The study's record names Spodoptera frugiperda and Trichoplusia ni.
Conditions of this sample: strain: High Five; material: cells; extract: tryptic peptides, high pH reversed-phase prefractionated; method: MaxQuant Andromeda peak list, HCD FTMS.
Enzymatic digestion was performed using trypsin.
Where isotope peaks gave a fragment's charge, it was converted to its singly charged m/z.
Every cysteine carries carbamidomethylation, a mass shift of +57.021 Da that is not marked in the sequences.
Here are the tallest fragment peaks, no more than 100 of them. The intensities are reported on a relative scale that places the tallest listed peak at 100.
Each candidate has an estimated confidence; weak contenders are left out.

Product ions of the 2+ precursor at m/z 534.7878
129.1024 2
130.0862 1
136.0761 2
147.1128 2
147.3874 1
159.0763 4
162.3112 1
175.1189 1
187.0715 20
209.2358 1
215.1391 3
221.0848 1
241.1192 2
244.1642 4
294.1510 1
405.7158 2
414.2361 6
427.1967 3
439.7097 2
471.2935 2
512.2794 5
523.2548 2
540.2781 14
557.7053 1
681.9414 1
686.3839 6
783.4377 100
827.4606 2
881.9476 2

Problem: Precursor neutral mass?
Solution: Applying (m/z − 1.00728) × 2 yields 1067.561 Da.

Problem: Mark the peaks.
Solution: 147.1128 (y1) | 244.1642 (y2) | 471.2935 (y4) | 686.3839 (y6) | 783.4377 (y7) | 187.0715 (b2) | 129.1024 (y1-H2O) | 130.0862 (y1-NH3) | 159.0763 (a2) | 427.1967 (internal PSQN) | 540.2781 (internal PSQNL)

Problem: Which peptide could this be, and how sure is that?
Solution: {"DAVPSQNLPK": "high"}

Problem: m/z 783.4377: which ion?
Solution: mz=783.4377; ion=y7; description=the last 7 residues (PSQNLPK), charge 1+